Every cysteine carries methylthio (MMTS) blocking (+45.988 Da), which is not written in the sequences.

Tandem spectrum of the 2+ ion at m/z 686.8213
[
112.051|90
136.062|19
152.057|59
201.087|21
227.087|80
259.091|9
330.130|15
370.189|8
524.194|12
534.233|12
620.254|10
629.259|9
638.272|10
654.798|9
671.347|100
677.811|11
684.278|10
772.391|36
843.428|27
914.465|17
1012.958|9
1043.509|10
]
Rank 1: AEEEAATPGGGVER (0.90)
Modified residues: none; Mass error: +1.0 ppm; Share of listed intensity explained: 44%; Cleavages seen: 6 of 13; Source protein: Sal-like protein 2 (SALL2, Q9Y467); Location: 461-474
Fragment assignments: 201.087 is b2 | 259.091 is internal EE | 330.130 is b3 | 671.347 is y7 | 677.811 is precursor-H2O 2+ | 684.278 is b7-H2O | 772.391 is y8 | 843.428 is y9 | 914.465 is y10 | 1043.509 is y11

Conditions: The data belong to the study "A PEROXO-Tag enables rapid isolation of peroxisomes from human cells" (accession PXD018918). The sample was obtained from Homo sapiens. Sample conditions: strain: HEK293T; material: whole-cell lysate; extract: none (whole-cell digest); pool: Control-PEROXO and HA-PEROXO cells combined, high pH fractionated. The protease here was trypsin. The spectra were recorded on Q Exactive HF-X.